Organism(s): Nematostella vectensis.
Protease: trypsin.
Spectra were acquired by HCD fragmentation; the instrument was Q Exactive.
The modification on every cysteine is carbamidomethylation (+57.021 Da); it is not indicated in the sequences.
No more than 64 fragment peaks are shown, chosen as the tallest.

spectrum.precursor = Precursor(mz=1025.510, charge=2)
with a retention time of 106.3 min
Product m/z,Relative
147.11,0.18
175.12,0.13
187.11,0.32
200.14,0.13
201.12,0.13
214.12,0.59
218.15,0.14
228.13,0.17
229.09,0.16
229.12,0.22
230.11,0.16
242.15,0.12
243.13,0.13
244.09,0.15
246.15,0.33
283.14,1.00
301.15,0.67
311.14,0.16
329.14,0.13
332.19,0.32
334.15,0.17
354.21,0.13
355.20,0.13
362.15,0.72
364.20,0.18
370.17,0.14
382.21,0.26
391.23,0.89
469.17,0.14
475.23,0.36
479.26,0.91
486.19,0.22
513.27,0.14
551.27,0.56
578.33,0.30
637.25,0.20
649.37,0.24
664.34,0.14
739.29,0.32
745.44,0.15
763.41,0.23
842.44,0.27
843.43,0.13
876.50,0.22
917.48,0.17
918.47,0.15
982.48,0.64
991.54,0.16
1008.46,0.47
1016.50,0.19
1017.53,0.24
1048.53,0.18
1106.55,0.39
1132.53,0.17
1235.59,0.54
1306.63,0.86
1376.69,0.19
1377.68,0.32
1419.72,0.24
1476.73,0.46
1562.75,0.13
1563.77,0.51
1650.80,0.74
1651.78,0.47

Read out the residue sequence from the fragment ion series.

Taking the precursor at m/z 1025.510 with its charge of 2+, we get a neutral mass of 2049.005 Da.

y-ion series, C-terminus onward, starting at 19.018 (water plus a proton):
y1 147.11: +128.09 = K
y2 218.15: +71.04 = A
y3 332.19: +114.04 = N
y4 479.26: +147.07 = F
y5 578.33: +99.07 = V
y6 649.37: +71.04 = A
y7 763.41: +114.04 = N
y8 876.50: +113.09 = L/I
y10 1106.55: +230.05 = maybe D + D
y11 1235.59: +129.04 = E
y12 1306.63: +71.04 = A
y13 1419.72: +113.09 = L/I
y14 1476.73: +57.01 = G
y15 1563.77: +87.04 = S
y16 1650.80: +87.03 = S
Whole peptide (MH+) minus the last y ion: 399.21 = a gap (residues unknown)

With a proton (1.007) as the starting point, the b ladder from the N-terminus reads:
b2 214.12: +213.11 = tentatively G + R, or N + V, order unknown
b3 301.15: +87.03 = S

Given the precursor mass, the b ion at 301.15 and the y ion at 1650.80 break bonds that are 99.07 apart: V

These singly charged ions give only part of the sequence: <213.11>SVSSGLAE<230.05>LNAVFNAK. L stands for leucine or isoleucine, which have the same mass.

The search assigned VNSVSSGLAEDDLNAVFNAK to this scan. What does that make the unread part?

- VN: calculated 213.111, observed 213.11
- DD: calculated 230.054, observed 230.05
Its calculated mass is 2049.001 Da, and the precursor gives 2049.005.

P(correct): 99%
Fragment assignments: 147.11 -> y1, 218.15 -> y2, 332.19 -> y3, 479.26 -> y4, 578.33 -> y5, 649.37 -> y6, 763.41 -> y7, 876.50 -> y8, 1106.55 -> y10, 1235.59 -> y11, 1306.63 -> y12, 1419.72 -> y13, 1476.73 -> y14, 1563.77 -> y15, 1650.80 -> y16, 214.12 -> b2, 301.15 -> b3, 200.14 -> y2-H2O, 201.12 -> y2-NH3, 283.14 -> b3-H2O, 382.21 -> b4-H2O, 1016.50 -> precursor-H2O 2+, 187.11 -> int(SV), 228.13 -> int(LN), 229.12 -> int(DL), 242.15 -> int(GLA)